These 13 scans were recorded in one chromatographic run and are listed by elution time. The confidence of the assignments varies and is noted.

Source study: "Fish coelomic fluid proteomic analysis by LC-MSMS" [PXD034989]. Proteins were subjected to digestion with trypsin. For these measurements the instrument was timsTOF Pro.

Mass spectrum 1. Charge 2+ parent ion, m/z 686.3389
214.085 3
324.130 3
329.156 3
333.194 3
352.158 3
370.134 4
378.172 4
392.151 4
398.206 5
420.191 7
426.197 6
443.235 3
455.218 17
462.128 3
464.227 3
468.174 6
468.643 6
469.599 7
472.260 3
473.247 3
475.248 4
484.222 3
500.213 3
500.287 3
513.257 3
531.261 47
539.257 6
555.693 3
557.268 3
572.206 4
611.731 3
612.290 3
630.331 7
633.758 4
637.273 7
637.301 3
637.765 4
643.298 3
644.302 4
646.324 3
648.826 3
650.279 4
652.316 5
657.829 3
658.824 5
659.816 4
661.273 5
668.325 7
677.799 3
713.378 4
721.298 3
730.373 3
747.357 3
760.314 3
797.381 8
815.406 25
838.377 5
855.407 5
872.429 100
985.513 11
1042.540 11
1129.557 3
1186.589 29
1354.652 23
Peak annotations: 531.261: y6, 630.331: y7 +V, 815.406: y9 +QG, 872.429: y10 +G, 985.513: y11 +I, 1042.540: y12 +G, 1129.557: y13 +S, 1186.589: y14 +G, 657.829: y15^2+ +Q, 557.268: b7, 329.156: y4-NH3, 855.407: y10-NH3, 513.257: y12-NH3^2+, 648.826: y15-H2O^2+, 370.134: b5-NH3, 539.257: b7-H2O
Call: GQGSGIGQGVGQGGGR (confidence 0.99)
Precursor neutral mass: 1370.663 Da

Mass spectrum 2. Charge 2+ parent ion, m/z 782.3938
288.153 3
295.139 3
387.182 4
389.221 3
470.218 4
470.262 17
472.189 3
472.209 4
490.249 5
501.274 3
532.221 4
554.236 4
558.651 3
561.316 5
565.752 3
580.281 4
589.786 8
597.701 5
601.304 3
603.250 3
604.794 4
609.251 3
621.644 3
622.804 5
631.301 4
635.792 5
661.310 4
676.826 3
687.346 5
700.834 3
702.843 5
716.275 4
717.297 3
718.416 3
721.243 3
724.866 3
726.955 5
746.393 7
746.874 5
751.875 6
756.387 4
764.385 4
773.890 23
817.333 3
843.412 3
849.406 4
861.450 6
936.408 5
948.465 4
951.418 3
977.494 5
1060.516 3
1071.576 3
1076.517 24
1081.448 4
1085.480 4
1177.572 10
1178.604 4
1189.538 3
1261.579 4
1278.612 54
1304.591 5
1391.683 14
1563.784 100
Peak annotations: 490.249: y4, 746.393: y6 +KQ, 1076.517: y9 +TDN, 1177.572: y10 +T, 1278.612: y11 +T, 1391.683: y12 +I, 746.874: y13^2+ +T, 1304.591: b12, 843.412: y7-NH3, 580.281: y10-H2O^2+, 1261.579: y11-NH3, 631.301: y11-NH3^2+, 687.346: y12-H2O^2+, 470.262: b5-H2O, 700.834: b13-NH3^2+, 1563.784: prec
Call: ATITTTDNKQDDLK (confidence 0.99)
From protein: Complement C5-like (LOC113080098, A0A6P6NIZ7); Location: 392-405; Precursor neutral mass: 1562.773 Da

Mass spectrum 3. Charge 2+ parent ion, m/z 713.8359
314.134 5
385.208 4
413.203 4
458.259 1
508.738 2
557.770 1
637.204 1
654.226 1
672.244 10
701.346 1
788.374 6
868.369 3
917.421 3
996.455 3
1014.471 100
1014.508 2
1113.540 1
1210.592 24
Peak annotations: 458.259: y4, 701.346: y6 +NE, 788.374: y7 +S, 917.421: y8 +E, 1014.471: y9 +P, 1113.540: y10 +V, 1210.592: y11 +P, 314.134: b3 +SEP, 413.203: b4 +V, 996.455: y9-H2O, 385.208: a4, 672.244: internal PESNED
Call: SEPVPESNEDPVK (confidence 0.99)
Precursor neutral mass: 1425.657 Da

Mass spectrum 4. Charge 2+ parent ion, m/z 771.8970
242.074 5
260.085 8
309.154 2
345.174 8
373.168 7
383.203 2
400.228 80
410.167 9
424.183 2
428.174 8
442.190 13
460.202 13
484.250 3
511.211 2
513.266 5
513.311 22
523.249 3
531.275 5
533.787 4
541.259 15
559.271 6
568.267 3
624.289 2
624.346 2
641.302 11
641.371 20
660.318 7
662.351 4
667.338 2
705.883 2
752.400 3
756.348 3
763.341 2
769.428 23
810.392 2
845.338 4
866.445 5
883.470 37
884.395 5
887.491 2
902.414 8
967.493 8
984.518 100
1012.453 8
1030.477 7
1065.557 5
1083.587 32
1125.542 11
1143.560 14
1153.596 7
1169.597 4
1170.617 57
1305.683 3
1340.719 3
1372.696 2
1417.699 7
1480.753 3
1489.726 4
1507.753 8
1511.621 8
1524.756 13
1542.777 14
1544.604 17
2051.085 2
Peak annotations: 400.228: y3 +PQR, 513.311: y4 +L, 641.371: y5 +Q, 769.428: y6 +Q, 883.470: y7 +N, 984.518: y8 +T, 1083.587: y9 +V, 1170.617: y10 +S, 1340.719: y12 +GL, 260.085: b3 +DSG, 373.168: b4 +L, 460.202: b5 +S, 559.271: b6 +V, 660.318: b7 +T, 902.414: b9 +NQ, 1030.477: b10 +Q, 1143.560: b11 +L, 383.203: y3-NH3, 624.346: y5-NH3, 752.400: y6-NH3, 866.445: y7-NH3, 967.493: y8-NH3, 484.250: y8-NH3^2+, 533.787: y9-NH3^2+, 1153.596: y10-NH3, 662.351: y12-NH3^2+, 242.074: b3-H2O, 442.190: b5-H2O, 541.259: b6-H2O, 756.348: b8-H2O, 1125.542: b11-H2O, 345.174: a4, 531.275: a6, 1542.777: prec
Call: DSGLSVTNQQLPQR (confidence 0.99)
From protein: Adhesive plaque matrix protein-like isoform X1 (LOC113109423, A0A6P6Q5S7); Location: 261-274; Precursor neutral mass: 1541.779 Da

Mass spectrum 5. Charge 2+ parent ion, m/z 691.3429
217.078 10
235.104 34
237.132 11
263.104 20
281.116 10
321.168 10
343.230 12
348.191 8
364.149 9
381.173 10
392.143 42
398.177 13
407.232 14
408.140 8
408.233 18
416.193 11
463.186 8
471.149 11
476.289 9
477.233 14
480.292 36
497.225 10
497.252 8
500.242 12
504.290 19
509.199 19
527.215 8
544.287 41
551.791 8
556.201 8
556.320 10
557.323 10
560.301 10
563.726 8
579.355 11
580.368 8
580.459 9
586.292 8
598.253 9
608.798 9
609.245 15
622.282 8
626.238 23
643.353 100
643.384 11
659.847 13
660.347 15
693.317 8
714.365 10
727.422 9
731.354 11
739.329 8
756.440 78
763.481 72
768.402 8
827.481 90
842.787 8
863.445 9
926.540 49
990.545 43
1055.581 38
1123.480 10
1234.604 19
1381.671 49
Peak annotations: 407.232: y3 +M(+15.99)IK, 544.287: y4 +H, 643.353: y5 +V, 756.440: y6 +L, 827.481: y7 +A, 990.545: y8 +Y, 560.301: y9^2+ +E, 1234.604: y10 +D, 263.104: b2 +FD, 392.143: b3 +E, 626.238: b5 +YA, 739.329: b6 +L, 343.230: y3-CH4SO, 480.292: y4-CH4SO, 763.481: y7-CH4SO, 926.540: y8-CH4SO, 1055.581: y9-CH4SO, 551.791: y9-NH3^2+, 608.798: y10-H2O^2+, 235.104: a2, 364.149: a3, 598.253: a5, 1381.671: prec, 237.132: internal VH, 348.191: internal YAL, 408.140: internal DEY, 477.233: internal EYAL, 497.252: internal LVHM(+15.99)
Call: FDEYALVHM(+15.99)IK (confidence 0.99)
From protein: Lipocalin-like (LOC113042283, A0A6P6JEW4); Location: 120-130; Precursor neutral mass: 1380.671 Da

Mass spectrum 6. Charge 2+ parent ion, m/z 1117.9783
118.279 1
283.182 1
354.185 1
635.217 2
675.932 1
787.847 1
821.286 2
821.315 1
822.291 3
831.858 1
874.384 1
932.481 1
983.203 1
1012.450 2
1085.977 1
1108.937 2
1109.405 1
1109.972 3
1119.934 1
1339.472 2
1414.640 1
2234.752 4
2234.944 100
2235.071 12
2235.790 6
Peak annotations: 1414.640: y12, 874.384: y14^2+ +M(+15.99)W, 635.217: b5, 821.286: b6 +W, 1085.977: prec-CH4SO^2+, 2234.944: prec
Call: DPQM(+15.99)M(+15.99)WPYPYSQSQYPGK (confidence 0.60)
Precursor neutral mass: 2233.942 Da

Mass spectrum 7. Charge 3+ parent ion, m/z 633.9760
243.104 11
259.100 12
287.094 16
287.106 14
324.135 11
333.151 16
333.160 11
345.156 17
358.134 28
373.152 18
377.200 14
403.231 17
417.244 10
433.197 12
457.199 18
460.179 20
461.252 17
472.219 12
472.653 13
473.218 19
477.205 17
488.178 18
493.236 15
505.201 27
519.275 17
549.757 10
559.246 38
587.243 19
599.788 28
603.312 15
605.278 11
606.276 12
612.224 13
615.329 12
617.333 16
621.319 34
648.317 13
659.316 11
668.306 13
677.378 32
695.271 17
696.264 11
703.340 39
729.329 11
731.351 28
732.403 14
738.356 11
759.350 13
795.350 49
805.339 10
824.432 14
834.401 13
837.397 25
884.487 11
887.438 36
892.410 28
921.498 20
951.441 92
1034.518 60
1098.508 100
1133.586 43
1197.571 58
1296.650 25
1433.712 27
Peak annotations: 519.275: y4, 648.317: y5 +E, 795.350: y6 +M(+15.99), 951.441: y8 +GV, 1098.508: y9 +F, 549.757: y9^2+, 1197.571: y10 +V, 1296.650: y11 +V, 457.199: b5, 703.340: b7 +FV, 731.351: y6-CH4SO, 887.438: y8-CH4SO, 1133.586: y10-CH4SO, 834.401: y15-H2O^2+, 892.410: y16-NH3^2+, 587.243: b6-NH3, 358.134: internal DGNA, 403.231: internal VVFG, 417.244: internal AFVV
Call: VDGNAFVVFGVM(+15.99)EDEKK (confidence 0.99)
Precursor neutral mass: 1898.906 Da

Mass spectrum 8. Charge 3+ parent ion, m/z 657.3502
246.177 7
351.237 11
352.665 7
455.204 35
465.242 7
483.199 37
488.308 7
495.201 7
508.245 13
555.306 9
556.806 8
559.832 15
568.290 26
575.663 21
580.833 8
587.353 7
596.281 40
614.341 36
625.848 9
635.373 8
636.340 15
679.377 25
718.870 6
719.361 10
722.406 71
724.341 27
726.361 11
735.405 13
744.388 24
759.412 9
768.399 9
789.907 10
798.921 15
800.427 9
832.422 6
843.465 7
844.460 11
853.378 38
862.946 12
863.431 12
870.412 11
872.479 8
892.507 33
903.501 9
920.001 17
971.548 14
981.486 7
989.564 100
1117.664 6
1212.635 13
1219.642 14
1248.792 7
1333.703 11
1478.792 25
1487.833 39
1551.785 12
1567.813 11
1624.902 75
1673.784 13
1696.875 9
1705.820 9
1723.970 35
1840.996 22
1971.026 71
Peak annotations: 246.177: y2 +VK, 488.308: y4 +LE, 635.373: y5 +F, 722.406: y6 +S, 892.507: y8 +GI, 989.564: y9 +P, 1117.664: y10 +K, 1487.833: y13 +IQE, 1624.902: y14 +H, 1723.970: y15 +V, 920.001: y16^2+ +D, 483.199: b4, 596.281: b5 +I, 724.341: b6 +Q, 853.378: b7 +E, 981.486: b8 +K, 568.290: b10^2+ +PG, 862.946: b15^2+, 971.548: y9-H2O, 679.377: y12-NH3^2+, 789.907: b14-NH3^2+, 455.204: a4, 465.242: internal DVHI
Call: MDVHIQEKPGISFLEVK (confidence 0.99)
Precursor neutral mass: 1969.029 Da

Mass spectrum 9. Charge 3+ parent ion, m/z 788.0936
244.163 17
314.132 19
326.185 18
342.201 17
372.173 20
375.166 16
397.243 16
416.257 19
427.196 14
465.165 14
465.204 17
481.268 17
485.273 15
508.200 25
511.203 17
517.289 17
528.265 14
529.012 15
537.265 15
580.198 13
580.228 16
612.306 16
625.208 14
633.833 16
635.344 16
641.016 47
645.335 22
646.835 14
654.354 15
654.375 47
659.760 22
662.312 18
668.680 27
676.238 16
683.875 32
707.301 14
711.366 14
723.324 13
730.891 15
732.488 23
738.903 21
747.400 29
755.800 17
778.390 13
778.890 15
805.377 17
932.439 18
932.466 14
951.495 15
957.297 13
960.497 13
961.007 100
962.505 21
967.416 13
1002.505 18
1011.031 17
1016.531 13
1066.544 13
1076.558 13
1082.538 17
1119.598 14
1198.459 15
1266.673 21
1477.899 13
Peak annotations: 416.257: y4, 654.375: y6 +TH, 481.268: y9^2+ +GLH, 1119.598: y11 +SA, 1266.673: y12 +F, 633.833: y12^2+, 747.400: y14^2+ +QV, 960.497: y18^2+, 1011.031: y19^2+ +T, 342.201: b3 +VLE, 738.903: y14-NH3^2+, 951.495: y18-H2O^2+, 1002.505: y19-NH3^2+, 1066.544: y20-H2O^2+, 314.132: internal PTD
Call: VLETPTDLQVFSAGLHTHLAGR (confidence 0.90)
From protein: DBH-like monooxygenase protein 2 homolog isoform X2 (LOC113120505, A0A6P6RL59); Location: 359-380; Precursor neutral mass: 2361.259 Da

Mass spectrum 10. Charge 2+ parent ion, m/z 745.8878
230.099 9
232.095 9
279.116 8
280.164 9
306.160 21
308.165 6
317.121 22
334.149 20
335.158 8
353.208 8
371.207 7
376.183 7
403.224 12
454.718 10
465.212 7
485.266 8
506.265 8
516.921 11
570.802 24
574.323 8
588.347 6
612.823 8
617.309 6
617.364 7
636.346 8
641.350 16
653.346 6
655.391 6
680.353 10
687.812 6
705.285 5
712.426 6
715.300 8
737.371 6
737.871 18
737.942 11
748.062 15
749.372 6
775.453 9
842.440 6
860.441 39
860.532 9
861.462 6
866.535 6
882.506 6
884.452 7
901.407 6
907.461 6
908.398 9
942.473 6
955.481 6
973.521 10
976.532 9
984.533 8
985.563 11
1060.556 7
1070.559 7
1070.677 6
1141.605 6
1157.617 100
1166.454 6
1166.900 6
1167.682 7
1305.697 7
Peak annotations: 860.441: y7, 973.521: y8 +L, 1060.556: y9 +S, 1157.617: y10 +P, 334.149: b2 +WF, 371.207: y3-NH3, 842.440: y7-H2O, 570.802: y10-NH3^2+, 306.160: a2, 737.371: prec-NH3^2+, 641.350: internal PSLLTE
Call: WFPSLLTEENVR (confidence 0.90)
From protein: Multiple inositol polyphosphate phosphatase 1 (LOC113117123, A0A6P6R840); Location: 155-166; Precursor neutral mass: 1489.761 Da

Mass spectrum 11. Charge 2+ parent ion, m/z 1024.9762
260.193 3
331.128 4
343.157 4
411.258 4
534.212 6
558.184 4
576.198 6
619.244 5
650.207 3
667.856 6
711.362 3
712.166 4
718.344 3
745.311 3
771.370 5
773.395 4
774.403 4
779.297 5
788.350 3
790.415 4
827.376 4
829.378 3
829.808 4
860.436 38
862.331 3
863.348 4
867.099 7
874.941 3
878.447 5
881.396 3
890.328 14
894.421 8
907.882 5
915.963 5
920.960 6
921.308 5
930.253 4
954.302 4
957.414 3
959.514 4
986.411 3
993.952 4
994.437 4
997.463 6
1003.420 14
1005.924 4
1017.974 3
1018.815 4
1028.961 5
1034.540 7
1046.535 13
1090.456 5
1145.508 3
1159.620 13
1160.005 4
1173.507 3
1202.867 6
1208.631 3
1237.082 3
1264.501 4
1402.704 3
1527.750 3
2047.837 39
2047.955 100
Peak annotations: 260.193: y2 +IK, 773.395: y7, 860.436: y8 +S, 959.514: y9 +V, 1046.535: y10 +S, 1159.620: y11 +L, 1402.704: y13 +GW, 576.198: b5, 890.328: b8 +AGW, 1003.420: b9 +L, 1090.456: b10 +S, 558.184: b5-H2O
Call: MDVDDAGWLSVSPETGEIK (confidence 0.90)
From protein: Cadherin-1 (LOC113051299, A0A6P6KEI9); Location: 534-552; Precursor neutral mass: 2047.938 Da

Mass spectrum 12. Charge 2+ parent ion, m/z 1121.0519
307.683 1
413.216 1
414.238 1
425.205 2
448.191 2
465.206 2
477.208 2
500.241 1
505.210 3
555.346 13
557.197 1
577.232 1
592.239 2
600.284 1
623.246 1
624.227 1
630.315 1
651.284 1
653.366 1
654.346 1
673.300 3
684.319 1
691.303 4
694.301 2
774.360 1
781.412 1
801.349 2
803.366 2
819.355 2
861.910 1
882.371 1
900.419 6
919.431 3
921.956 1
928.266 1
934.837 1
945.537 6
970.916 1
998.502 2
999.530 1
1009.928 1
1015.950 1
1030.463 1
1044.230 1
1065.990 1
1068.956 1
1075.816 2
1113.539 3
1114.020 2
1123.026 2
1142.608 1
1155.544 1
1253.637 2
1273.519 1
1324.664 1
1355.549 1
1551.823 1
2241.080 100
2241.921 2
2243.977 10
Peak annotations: 555.346: y5, 945.537: y8 +YNI, 998.502: y17^2+, 505.210: b5, 592.239: b6 +S, 691.303: b7 +V, 819.355: b8 +Q, 673.300: b7-H2O, 801.349: b8-H2O, 900.419: b9-H2O, 477.208: a5
Call: GSTC(+57.02)VSVQVAC(+57.02)FYNIPTPIK (confidence 0.90)
Precursor neutral mass: 2240.089 Da

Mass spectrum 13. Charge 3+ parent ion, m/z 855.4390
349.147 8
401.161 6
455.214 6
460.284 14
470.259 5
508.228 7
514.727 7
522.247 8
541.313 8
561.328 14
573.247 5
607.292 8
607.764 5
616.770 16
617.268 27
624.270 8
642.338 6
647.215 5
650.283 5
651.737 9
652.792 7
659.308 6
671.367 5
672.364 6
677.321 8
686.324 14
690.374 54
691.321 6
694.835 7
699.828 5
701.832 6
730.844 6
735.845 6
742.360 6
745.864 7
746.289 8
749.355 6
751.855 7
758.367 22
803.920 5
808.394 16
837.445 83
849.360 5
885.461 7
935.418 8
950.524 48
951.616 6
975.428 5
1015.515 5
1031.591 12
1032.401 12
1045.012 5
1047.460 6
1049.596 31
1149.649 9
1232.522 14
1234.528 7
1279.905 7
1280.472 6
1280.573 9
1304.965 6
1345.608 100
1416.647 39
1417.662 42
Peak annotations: 460.284: y4, 561.328: y5 +T, 690.374: y6 +E, 837.445: y7 +F, 950.524: y8 +L, 1049.596: y9 +V, 746.289: b7, 975.428: b9 +KT, 1232.522: b12 +AAD, 616.770: b12^2+, 1345.608: b13 +L, 1416.647: b14 +A, 758.367: b15^2+ +V, 672.364: y6-H2O, 1031.591: y9-H2O, 514.727: b10-H2O^2+, 607.764: b12-H2O^2+, 699.828: b14-H2O^2+, 749.355: b15-H2O^2+, 1417.662: b14 isotope
Call: VTDDAEDKTAADLAVVLFETATLR (confidence 0.90)
From protein: Endoplasmin (LOC113057964, A0A6P6LA11); Location: 703-726; Precursor neutral mass: 2563.295 Da